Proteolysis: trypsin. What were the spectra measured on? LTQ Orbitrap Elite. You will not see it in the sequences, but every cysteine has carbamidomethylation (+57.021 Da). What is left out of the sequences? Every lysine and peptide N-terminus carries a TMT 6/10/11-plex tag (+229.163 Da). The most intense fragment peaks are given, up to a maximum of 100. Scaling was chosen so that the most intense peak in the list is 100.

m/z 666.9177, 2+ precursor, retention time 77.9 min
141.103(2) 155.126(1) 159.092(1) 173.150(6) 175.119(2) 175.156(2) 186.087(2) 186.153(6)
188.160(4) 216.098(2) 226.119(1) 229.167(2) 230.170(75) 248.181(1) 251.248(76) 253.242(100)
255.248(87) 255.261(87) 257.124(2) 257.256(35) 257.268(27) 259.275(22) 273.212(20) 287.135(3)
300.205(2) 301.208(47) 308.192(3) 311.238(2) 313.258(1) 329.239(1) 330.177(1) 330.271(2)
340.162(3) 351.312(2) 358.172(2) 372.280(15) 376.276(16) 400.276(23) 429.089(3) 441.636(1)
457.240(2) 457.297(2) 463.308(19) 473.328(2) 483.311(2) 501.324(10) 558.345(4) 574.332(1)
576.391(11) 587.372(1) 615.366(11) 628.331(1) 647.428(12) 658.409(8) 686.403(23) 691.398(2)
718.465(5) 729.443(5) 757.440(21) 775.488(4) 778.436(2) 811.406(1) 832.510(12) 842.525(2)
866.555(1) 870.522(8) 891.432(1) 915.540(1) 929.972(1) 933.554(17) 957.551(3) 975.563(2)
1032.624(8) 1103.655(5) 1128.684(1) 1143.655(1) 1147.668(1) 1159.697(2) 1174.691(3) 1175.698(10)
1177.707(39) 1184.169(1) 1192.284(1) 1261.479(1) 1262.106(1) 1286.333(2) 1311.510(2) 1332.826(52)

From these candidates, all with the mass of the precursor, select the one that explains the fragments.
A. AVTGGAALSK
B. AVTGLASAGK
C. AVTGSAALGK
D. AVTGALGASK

A (AVTGGAALSK).

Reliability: confident
Fragment assignments: 376.276 y1 | 463.308 y2 | 576.391 y3 | 647.428 y4 | 718.465 y5 | 775.488 y6 | 832.510 y7 | 933.554 y8 | 1032.624 y9 | 301.208 b1 | 400.276 b2 | 501.324 b3 | 558.345 b4 | 615.366 b5 | 686.403 b6 | 757.440 b7 | 870.522 b8 | 957.551 b9 | 915.540 y8-H2O | 483.311 b3-H2O | 273.212 a1 | 372.280 a2 | 473.328 a3 | 587.372 a5 | 729.443 a7 | 842.525 a8 | 658.409 precursor-NH3^2+ | 1332.826 precursor | 186.087 internal GGA | 216.098 internal TGG | 257.124 internal GGAA | 287.135 internal TGGA | 230.170 whole tag